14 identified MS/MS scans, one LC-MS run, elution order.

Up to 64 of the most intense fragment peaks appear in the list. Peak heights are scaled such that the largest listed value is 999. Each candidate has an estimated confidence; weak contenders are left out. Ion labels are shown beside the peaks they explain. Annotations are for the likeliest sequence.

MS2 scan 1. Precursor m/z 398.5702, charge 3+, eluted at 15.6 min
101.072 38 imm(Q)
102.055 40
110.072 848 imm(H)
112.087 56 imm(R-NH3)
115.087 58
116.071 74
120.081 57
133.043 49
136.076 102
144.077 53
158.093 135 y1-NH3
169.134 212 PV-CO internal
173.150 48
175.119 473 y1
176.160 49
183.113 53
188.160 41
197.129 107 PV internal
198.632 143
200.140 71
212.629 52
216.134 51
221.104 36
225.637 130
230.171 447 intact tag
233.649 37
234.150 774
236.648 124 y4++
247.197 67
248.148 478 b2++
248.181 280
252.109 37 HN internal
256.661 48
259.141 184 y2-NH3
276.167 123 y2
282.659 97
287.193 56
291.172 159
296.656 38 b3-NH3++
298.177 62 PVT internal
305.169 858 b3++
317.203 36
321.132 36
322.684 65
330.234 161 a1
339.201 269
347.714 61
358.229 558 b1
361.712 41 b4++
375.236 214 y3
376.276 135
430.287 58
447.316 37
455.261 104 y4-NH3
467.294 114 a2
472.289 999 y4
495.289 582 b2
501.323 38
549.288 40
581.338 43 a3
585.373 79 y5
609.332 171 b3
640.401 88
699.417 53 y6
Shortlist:
#1 [+229.1629]-QHNLPVTR: 99%
Modified residues: a TMT 6/10/11-plex tag on the N-terminus
Calculated monoisotopic mass: 1192.6879 Da
Order not fixed by the main ion series: none

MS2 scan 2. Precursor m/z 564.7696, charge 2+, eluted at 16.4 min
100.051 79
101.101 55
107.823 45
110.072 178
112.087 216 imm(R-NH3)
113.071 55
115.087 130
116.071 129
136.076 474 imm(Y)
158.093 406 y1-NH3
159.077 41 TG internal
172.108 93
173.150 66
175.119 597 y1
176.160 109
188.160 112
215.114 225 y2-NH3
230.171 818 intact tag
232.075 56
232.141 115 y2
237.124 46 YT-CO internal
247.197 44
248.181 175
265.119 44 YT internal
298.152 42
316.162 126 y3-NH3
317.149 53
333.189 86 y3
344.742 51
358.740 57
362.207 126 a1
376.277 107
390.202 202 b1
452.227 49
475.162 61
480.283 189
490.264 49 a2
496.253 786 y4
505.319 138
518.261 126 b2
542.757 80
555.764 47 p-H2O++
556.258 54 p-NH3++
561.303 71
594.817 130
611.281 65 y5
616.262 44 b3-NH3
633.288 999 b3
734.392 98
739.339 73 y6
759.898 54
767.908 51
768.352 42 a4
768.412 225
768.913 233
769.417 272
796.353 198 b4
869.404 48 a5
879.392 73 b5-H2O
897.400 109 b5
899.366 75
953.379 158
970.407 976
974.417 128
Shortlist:
#1 [+229.1629]-C[+57.0215]QDYTGR: 99%
Modified residues: a TMT 6/10/11-plex tag on the N-terminus and carbamidomethylation on C1
Calculated monoisotopic mass: 1127.5232 Da
Order not fixed by the main ion series: none

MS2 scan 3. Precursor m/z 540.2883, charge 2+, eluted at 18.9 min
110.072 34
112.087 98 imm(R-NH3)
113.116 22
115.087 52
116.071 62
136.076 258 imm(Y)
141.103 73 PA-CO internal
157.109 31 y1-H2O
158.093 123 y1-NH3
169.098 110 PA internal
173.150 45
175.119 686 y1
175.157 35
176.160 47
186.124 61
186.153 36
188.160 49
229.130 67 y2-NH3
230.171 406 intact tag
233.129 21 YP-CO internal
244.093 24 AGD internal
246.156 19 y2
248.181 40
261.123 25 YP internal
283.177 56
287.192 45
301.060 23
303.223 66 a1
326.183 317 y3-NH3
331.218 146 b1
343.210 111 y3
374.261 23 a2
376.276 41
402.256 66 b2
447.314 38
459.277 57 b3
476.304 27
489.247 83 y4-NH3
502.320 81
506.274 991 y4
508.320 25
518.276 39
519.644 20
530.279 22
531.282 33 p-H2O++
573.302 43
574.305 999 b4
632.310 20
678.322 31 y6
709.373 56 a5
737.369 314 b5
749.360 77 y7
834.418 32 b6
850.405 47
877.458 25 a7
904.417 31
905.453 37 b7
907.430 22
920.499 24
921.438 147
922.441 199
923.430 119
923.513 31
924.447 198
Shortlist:
#1 [+229.1629]-TAGDYPAR: 99%
Modified residues: a TMT 6/10/11-plex tag on the N-terminus
Calculated monoisotopic mass: 1078.5610 Da
Order not fixed by the main ion series: none

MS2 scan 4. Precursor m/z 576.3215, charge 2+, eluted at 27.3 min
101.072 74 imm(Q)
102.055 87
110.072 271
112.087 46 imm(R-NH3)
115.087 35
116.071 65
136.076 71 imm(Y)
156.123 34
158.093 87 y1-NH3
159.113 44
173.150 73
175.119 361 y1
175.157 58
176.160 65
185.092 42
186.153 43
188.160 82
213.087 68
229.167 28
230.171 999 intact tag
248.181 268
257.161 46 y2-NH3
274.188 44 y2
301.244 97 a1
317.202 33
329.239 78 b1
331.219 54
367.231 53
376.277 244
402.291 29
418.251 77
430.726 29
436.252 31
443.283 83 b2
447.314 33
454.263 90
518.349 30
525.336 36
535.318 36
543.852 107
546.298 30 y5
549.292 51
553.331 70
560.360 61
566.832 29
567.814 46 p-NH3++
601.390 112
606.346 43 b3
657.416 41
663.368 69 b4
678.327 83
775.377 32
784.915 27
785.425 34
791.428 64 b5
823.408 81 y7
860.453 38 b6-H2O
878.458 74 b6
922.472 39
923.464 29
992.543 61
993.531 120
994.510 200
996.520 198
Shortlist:
#1 [+229.1629]-VNYGQSVR: 99%
Modified residues: a TMT 6/10/11-plex tag on the N-terminus
Calculated monoisotopic mass: 1150.6298 Da
Order not fixed by the main ion series: none

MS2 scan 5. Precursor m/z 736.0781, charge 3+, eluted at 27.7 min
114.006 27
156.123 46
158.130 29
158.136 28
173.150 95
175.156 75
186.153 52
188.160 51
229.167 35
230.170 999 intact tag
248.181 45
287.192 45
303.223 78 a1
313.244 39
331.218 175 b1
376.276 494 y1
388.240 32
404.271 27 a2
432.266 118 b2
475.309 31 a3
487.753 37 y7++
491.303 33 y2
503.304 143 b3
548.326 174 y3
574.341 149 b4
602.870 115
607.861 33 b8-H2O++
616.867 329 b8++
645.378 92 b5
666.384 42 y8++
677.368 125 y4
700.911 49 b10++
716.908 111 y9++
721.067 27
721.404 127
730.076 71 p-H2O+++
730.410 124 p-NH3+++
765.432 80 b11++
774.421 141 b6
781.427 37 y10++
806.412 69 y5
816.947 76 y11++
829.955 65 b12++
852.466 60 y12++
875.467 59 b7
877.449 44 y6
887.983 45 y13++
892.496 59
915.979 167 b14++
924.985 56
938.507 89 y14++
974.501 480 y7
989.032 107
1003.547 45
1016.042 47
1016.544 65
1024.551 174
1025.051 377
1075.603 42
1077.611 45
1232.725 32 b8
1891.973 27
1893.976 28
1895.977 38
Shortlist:
#1 [+229.1629]-TTAAAETK[+229.1629]PAEEGDK[+229.1629]: 99%
Modified residues: a TMT 6/10/11-plex tag on the N-terminus, a TMT 6/10/11-plex tag on K8 and a TMT 6/10/11-plex tag on K15
Calculated monoisotopic mass: 2205.2097 Da
Order not fixed by the main ion series: none

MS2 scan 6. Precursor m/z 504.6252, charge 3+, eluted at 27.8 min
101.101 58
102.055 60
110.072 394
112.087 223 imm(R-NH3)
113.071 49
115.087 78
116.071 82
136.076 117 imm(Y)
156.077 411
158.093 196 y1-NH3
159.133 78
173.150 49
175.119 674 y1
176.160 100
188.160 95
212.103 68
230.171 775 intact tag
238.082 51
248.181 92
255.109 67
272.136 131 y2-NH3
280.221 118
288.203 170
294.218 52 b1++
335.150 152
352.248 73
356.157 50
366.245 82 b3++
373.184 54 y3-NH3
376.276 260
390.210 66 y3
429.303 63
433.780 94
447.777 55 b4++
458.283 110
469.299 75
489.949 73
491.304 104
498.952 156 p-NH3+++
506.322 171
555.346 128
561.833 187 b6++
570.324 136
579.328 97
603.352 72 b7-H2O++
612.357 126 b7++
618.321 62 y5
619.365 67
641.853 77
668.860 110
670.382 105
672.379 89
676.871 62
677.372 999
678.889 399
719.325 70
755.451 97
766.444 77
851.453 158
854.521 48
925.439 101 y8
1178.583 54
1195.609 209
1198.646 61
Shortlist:
#1 [+229.1629]-K[+229.1629]GSYDITNR: 99%
Modified residues: a TMT 6/10/11-plex tag on the N-terminus and a TMT 6/10/11-plex tag on K1
Calculated monoisotopic mass: 1510.8509 Da
Order not fixed by the main ion series: G2-S3, D5-I6

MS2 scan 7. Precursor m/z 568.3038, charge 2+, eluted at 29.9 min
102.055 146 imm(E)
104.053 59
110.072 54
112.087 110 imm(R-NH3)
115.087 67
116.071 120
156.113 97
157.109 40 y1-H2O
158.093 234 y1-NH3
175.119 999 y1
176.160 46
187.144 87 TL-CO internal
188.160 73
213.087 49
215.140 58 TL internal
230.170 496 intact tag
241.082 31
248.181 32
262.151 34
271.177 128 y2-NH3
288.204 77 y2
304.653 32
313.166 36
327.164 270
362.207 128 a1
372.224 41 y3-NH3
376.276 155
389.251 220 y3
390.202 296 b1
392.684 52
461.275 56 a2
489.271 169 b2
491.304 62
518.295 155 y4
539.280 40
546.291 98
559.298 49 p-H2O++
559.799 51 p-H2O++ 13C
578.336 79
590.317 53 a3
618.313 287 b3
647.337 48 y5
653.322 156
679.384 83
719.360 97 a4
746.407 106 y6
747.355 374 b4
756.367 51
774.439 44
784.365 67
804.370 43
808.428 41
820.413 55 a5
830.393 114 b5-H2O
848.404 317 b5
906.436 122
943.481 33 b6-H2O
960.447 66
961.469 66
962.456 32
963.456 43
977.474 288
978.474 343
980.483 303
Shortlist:
#1 [+229.1629]-C[+57.0215]VEETLR: 99%
Modified residues: a TMT 6/10/11-plex tag on the N-terminus and carbamidomethylation on C1
Calculated monoisotopic mass: 1134.5906 Da
Order not fixed by the main ion series: none

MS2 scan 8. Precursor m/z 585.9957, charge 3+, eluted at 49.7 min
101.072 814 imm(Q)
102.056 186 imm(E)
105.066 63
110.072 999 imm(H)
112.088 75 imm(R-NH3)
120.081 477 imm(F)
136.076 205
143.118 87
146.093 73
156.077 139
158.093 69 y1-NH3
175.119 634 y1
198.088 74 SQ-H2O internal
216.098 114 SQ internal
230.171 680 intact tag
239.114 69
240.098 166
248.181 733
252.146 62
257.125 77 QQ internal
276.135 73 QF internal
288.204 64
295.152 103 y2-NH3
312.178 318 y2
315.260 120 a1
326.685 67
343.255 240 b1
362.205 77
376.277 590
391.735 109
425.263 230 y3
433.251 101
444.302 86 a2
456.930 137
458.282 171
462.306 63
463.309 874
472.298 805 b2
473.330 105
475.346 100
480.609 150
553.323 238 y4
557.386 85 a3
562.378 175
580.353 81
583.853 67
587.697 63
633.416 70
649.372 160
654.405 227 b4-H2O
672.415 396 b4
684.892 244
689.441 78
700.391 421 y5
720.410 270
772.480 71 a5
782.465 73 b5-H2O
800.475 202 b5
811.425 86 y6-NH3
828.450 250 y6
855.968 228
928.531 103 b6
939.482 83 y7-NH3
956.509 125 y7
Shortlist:
#1 [+229.1629]-IELSQQQFQIHR: 99%
Modified residues: a TMT 6/10/11-plex tag on the N-terminus
Calculated monoisotopic mass: 1754.9631 Da
Order not fixed by the main ion series: L3-S4

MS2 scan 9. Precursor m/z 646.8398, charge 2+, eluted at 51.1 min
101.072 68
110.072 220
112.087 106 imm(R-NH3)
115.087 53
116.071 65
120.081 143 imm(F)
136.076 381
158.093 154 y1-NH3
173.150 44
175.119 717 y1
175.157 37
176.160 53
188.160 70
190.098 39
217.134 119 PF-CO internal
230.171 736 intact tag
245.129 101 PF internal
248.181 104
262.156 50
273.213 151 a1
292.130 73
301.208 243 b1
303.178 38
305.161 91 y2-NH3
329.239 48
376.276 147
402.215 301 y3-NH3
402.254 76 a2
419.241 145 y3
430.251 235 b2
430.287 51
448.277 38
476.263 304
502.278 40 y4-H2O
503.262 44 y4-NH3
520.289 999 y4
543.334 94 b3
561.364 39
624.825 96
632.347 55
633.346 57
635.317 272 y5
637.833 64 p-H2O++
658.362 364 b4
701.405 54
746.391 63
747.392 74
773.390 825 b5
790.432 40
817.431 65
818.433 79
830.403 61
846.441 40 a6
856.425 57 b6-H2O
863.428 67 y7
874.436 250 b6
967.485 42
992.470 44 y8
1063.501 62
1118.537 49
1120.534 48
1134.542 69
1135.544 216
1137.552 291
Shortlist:
#1 [+229.1629]-AELDDTPFR: 99%
Modified residues: a TMT 6/10/11-plex tag on the N-terminus
Calculated monoisotopic mass: 1291.6611 Da
Order not fixed by the main ion series: P7-F8

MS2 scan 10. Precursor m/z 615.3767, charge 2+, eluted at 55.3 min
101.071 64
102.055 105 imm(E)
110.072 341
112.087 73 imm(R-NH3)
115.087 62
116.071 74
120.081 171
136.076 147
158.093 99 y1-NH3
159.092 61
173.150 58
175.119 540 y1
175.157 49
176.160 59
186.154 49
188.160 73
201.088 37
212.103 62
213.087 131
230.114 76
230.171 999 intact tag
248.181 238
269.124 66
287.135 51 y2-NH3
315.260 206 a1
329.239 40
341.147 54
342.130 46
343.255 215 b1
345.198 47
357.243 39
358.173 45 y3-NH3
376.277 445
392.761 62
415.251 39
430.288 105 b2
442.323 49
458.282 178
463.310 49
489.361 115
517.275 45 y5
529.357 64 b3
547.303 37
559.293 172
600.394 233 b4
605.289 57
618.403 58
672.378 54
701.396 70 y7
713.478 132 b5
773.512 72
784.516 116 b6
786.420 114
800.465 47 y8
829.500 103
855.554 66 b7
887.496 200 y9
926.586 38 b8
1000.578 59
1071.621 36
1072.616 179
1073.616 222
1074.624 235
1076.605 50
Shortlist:
#1 [+229.1629]-LSVAIAAAER: 99%
Modified residues: a TMT 6/10/11-plex tag on the N-terminus
Calculated monoisotopic mass: 1228.7342 Da
Order not fixed by the main ion series: none

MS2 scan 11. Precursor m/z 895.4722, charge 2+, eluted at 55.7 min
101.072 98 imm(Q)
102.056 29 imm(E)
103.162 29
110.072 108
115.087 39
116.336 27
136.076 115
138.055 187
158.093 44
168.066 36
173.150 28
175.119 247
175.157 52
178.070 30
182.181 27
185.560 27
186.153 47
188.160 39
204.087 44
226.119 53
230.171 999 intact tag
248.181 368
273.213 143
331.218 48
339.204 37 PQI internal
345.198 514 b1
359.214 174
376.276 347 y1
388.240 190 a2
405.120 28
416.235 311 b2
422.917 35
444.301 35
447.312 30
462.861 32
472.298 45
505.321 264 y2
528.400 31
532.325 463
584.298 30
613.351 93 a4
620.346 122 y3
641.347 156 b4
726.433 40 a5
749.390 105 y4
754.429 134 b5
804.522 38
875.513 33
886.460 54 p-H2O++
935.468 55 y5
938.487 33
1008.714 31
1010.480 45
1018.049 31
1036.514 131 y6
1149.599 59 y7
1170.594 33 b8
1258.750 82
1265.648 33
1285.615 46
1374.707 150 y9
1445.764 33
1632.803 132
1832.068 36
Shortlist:
#1 [+229.1629]-DAPQITWEDEK[+229.1629]: 99%
Modified residues: a TMT 6/10/11-plex tag on the N-terminus and a TMT 6/10/11-plex tag on K11
Calculated monoisotopic mass: 1788.9300 Da
Order not fixed by the main ion series: P3-Q4

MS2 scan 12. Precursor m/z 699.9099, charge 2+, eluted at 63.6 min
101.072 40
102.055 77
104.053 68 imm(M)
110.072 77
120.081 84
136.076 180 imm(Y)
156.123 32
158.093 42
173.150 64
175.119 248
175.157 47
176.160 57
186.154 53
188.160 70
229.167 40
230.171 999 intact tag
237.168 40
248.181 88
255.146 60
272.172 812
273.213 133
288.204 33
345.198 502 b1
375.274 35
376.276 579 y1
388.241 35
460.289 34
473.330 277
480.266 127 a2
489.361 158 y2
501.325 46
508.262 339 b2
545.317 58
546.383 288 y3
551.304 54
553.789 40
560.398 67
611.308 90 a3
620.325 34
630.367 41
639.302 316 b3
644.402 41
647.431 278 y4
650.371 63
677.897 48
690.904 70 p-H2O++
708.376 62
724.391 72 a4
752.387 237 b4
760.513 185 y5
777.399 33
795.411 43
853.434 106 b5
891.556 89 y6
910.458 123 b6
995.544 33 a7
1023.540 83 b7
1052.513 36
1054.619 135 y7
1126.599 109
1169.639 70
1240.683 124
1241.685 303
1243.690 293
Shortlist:
#1 [+229.1629]-DYMLTGLK[+229.1629]: 99%
Modified residues: a TMT 6/10/11-plex tag on the N-terminus and a TMT 6/10/11-plex tag on K8
Calculated monoisotopic mass: 1397.7994 Da
Order not fixed by the main ion series: none

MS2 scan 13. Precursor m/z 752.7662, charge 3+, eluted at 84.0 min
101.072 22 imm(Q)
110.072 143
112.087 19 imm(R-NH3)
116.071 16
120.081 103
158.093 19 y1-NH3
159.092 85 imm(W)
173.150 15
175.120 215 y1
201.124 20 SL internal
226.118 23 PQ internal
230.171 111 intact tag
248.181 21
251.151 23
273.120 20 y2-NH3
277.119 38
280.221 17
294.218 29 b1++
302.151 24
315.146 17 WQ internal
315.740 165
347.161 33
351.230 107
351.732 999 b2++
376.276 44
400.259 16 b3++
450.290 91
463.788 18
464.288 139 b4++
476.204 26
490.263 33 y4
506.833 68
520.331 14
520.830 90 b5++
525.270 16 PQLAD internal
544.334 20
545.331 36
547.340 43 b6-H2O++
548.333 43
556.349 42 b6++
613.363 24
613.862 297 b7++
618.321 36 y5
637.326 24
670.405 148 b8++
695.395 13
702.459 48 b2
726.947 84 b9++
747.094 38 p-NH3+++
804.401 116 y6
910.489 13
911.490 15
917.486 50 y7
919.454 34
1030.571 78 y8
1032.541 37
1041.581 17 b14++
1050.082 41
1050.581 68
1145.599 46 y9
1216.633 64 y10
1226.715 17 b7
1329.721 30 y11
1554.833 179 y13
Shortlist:
#1 [+229.1629]-K[+229.1629]DPQLADLIWQSLDR: 99%
Modified residues: a TMT 6/10/11-plex tag on the N-terminus and a TMT 6/10/11-plex tag on K1
Calculated monoisotopic mass: 2255.2680 Da
Order not fixed by the main ion series: S12-D14

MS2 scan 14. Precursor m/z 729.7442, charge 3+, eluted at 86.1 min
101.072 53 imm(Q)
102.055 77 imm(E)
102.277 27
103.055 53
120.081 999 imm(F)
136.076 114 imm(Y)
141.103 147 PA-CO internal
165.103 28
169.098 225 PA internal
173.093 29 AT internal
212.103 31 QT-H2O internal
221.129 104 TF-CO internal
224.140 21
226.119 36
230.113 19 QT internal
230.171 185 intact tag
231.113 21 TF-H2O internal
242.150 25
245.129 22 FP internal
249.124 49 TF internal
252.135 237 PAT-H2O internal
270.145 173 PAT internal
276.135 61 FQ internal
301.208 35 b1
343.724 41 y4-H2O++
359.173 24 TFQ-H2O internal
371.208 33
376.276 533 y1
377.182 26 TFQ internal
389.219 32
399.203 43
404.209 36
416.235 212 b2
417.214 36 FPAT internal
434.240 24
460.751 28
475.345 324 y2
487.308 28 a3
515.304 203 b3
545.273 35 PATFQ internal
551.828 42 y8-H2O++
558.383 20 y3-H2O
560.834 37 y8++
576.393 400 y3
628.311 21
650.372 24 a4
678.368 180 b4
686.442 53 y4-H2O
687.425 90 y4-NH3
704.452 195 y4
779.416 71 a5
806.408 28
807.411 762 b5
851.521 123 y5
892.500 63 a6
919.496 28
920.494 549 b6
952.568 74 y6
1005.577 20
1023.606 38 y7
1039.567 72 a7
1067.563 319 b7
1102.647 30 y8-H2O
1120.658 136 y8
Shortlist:
#1 [+229.1629]-ADVYELFPATFQTVK[+229.1629]: 99%
Modified residues: a TMT 6/10/11-plex tag on the N-terminus and a TMT 6/10/11-plex tag on K15
Calculated monoisotopic mass: 2186.2029 Da
Order not fixed by the main ion series: none

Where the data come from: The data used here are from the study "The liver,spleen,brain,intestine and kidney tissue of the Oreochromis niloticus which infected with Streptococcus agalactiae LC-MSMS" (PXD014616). Source species: Oreochromis niloticus niloticus. Recorded for this sample: fraction: 5. Peptides were produced with trypsin as the protease. For these measurements the instrument was Q Exactive and fragmentation was done by HCD.